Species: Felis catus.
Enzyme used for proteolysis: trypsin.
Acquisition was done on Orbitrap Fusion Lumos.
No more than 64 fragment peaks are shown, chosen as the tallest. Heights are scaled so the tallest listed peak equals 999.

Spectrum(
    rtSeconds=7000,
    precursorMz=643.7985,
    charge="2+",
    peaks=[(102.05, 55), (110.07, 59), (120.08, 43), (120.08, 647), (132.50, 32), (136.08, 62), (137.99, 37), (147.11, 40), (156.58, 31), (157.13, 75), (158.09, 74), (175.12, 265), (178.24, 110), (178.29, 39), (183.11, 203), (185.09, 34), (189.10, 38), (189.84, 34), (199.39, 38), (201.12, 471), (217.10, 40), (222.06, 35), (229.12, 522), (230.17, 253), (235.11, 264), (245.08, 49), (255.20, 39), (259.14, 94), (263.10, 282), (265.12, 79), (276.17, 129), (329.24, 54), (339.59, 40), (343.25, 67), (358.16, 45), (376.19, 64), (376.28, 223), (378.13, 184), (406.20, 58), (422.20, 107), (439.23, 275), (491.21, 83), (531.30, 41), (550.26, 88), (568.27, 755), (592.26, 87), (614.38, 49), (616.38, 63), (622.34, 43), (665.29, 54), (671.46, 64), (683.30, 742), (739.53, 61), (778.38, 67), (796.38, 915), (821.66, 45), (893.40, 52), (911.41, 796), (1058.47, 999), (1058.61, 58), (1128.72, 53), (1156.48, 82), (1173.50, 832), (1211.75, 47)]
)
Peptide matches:
  IDFDLDEYTR 99%
Chemical formula: C57H83N13O21
Share of listed intensity explained: 80%
Backbone bonds with an ion: 9 of 9
Protein's organism: Felis catus
Neutral mass: 1285.582 Da
Stretches of unproven order: none
Ions assigned:
102.05	imm. E
120.08	imm. F
136.08	imm. Y
158.09	y1-NH3
175.12	y1
201.12	a2
229.12	b2
235.11	internal-DF-CO
245.08	internal-DE
259.14	y2-NH3
263.10	internal-DF
265.12	internal-YT
276.17	y2
358.16	internal-LDE
376.19	b3
378.13	internal-DFD
422.20	y3-NH3
439.23	y3
491.21	b4
550.26	y4-H2O
568.27	y4
665.29	y5-H2O
683.30	y5
778.38	y6-H2O
796.38	y6
893.40	y7-H2O
911.41	y7
1058.47	y8
1156.48	y9-NH3
1173.50	y9